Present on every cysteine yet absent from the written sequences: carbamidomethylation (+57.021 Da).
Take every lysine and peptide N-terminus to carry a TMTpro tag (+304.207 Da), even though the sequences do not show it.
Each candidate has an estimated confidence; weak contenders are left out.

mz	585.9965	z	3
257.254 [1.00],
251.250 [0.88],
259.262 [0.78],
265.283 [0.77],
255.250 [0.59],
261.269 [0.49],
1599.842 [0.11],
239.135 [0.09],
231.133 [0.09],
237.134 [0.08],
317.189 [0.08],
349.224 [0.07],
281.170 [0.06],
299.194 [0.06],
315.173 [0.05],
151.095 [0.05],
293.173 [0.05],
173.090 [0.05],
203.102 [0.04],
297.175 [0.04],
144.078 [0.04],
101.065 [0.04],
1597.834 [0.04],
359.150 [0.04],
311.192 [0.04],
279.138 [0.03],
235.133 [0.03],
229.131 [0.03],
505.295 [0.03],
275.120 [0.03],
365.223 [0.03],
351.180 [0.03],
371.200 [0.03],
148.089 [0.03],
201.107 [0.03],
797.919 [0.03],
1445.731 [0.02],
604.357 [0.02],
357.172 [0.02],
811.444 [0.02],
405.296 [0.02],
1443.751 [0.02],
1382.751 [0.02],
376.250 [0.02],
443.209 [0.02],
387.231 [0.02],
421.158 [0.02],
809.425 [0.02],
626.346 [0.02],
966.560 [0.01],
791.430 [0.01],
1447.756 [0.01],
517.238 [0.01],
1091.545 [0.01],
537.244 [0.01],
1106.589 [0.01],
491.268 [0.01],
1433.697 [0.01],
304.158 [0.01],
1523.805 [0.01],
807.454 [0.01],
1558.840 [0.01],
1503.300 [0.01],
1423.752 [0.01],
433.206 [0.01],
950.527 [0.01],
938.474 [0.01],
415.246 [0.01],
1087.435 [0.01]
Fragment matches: 304.158 = y2 +ER, 433.206 = y3 +E, 966.560 = y5 +KT, 626.346 = y8²⁺ +VGE, 376.250 = b1 +A, 505.295 = b2 +E, 604.357 = b3 +V, 791.430 = b9²⁺
Peptide matches:
1. AEVGEKTEER [0.90]
Calculated monoisotopic mass: 1754.9660 Da | Cleavages seen: 7 of 9 | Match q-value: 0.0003 | Neutral mass: 1754.968 Da | Order not fixed by the main ion series: G4-E5, K6-T7

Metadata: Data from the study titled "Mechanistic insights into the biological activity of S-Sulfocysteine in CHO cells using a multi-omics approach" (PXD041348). Origin (species): Cricetulus griseus. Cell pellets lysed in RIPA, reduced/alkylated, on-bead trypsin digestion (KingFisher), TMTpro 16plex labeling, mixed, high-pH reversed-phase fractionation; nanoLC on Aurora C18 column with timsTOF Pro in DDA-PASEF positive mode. Experimental condition: run type: fraction series; strain: CHO-K1 GS; material: cells; extract: tryptic peptides, high pH reversed-phase fraction; fraction: fraction 1. The proteins were cleaved with trypsin. Recorded on timsTOF Pro.